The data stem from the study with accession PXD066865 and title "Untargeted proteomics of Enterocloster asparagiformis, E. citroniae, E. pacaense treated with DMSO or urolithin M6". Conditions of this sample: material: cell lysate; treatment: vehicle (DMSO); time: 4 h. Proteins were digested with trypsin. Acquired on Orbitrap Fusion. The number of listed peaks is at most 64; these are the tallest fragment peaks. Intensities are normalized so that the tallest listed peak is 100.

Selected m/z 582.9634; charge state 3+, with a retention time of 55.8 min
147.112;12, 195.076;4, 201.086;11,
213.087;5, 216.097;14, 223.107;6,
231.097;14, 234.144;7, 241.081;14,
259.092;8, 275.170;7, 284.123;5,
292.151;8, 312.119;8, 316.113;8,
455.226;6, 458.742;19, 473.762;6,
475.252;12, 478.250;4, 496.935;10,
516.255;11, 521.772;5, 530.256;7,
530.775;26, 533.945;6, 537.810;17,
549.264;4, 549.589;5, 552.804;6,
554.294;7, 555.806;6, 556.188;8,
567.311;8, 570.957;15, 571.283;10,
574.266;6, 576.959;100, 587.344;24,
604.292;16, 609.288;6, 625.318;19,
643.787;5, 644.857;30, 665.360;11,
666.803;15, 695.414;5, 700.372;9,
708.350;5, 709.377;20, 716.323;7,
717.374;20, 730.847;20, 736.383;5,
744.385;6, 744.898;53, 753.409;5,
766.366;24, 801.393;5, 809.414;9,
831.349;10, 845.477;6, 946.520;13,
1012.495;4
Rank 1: EEAEDVKTKLEAEGAK (almost certain)
Modified residues: none | Chemical formula: C73H123N19O30 | Backbone bonds with an ion: 13 of 15 | Species: Enterocloster citroniae | Neutral mass: 1745.868 Da
Identified fragments:
147.112;12 = y1, 195.076;4 = unknown, 201.086;11 = int(EA),
213.087;5 = unknown, 216.097;14 = unknown, 223.107;6 = unknown,
231.097;14 = a2, 234.144;7 = unknown, 241.081;14 = b2-H2O,
259.092;8 = b2, 275.170;7 = y3, 284.123;5 = unknown,
292.151;8 = unknown, 312.119;8 = b3-H2O, 316.113;8 = int(AED),
455.226;6 = unknown, 458.742;19 = unknown, 473.762;6 = y9++,
475.252;12 = y5, 478.250;4 = unknown, 496.935;10 = y14+++,
516.255;11 = unknown, 521.772;5 = unknown, 530.256;7 = unknown,
530.775;26 = unknown, 533.945;6 = unknown, 537.810;17 = y10++,
549.264;4 = unknown, 549.589;5 = unknown, 552.804;6 = unknown,
554.294;7 = unknown, 555.806;6 = unknown, 556.188;8 = b5-H2O,
567.311;8 = unknown, 570.957;15 = unknown, 571.283;10 = unknown,
574.266;6 = unknown, 576.959;100 = p-H2O+++, 587.344;24 = y11++,
604.292;16 = y6, 609.288;6 = unknown, 625.318;19 = unknown,
643.787;5 = unknown, 644.857;30 = y12++, 665.360;11 = unknown,
666.803;15 = unknown, 695.414;5 = unknown, 700.372;9 = y13-H2O++,
708.350;5 = unknown, 709.377;20 = y13++, 716.323;7 = unknown,
717.374;20 = y7, 730.847;20 = unknown, 736.383;5 = y14-NH3++,
744.385;6 = unknown, 744.898;53 = y14++, 753.409;5 = unknown,
766.366;24 = unknown, 801.393;5 = unknown, 809.414;9 = y15++,
831.349;10 = unknown, 845.477;6 = y8, 946.520;13 = y9,
1012.495;4 = b9-H2O